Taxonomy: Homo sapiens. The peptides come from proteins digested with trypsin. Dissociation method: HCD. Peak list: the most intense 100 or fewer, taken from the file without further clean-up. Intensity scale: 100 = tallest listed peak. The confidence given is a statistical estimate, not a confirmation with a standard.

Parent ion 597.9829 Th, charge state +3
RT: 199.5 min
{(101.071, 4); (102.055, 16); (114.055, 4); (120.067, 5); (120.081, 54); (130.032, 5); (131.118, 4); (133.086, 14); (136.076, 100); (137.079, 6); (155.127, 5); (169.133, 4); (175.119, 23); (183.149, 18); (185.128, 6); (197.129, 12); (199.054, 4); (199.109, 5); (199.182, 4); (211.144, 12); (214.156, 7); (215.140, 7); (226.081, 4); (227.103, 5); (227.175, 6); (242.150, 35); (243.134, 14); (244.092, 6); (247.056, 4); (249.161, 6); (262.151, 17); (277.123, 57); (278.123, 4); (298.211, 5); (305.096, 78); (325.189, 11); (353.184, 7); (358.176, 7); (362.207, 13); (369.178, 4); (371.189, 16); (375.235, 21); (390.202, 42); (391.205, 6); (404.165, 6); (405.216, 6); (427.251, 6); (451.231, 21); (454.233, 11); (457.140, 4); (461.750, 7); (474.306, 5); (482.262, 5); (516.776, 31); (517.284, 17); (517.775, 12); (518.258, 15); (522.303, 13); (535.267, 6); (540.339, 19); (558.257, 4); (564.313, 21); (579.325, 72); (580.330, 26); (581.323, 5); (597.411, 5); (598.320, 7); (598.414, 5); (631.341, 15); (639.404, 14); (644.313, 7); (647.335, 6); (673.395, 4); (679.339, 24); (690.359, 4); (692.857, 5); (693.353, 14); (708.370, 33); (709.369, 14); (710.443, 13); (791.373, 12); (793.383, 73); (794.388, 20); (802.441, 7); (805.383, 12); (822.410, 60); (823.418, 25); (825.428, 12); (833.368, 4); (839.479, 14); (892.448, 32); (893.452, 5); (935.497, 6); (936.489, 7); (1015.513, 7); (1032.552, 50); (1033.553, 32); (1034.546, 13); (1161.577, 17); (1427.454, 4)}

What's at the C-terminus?
Arginine, R.

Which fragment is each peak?
175.119 y1, 262.151 y2, 375.235 y3, 522.303 y4, 579.325 y5, 708.370 y6, 822.410 y7, 935.497 y8, 1032.552 y9, 516.776 y9^2, 1161.577 y10, 114.055 b1, 277.123 b2, 390.202 b3, 518.258 b4, 631.341 b5, 690.359 y6-18, 805.383 y7-17, 1015.513 y9-17, 692.857 y12-18^2, 693.353 y12-17^2, 362.207 a3, 183.149 internal PL-28, 199.109 internal EP-28, 211.144 internal PL, 214.156 internal IQ-28, 215.140 internal LE-28, 226.081 internal NE-18, 227.103 internal EP, 242.150 internal IQ, 243.134 internal LE, 244.092 internal NE, 325.189 internal PLN, 405.216 internal YIQ, 454.233 internal EPLN, 101.071 imm Q, 102.055 imm E, 120.081 imm F, 136.076 imm Y, 137.079 imm Y M+1, 278.123 b2 M+1, 391.205 b3 M+1, 580.330 y5 M+1, 709.369 y6 M+1, 823.418 y7 M+1, 1033.553 y9 M+1

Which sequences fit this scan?
- [+42.0106]-AYIQLEPLNEGFLSR - high, 99%

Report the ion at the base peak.
The signal at m/z 136.076 is annotated imm Y: the immonium ion of tyrosine.

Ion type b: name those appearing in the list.
b1, b2, b3, b4 and b5.

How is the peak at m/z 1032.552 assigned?
m/z 1032.552 = y9; the last 9 residues (PLNEGFLSR), charge 1+.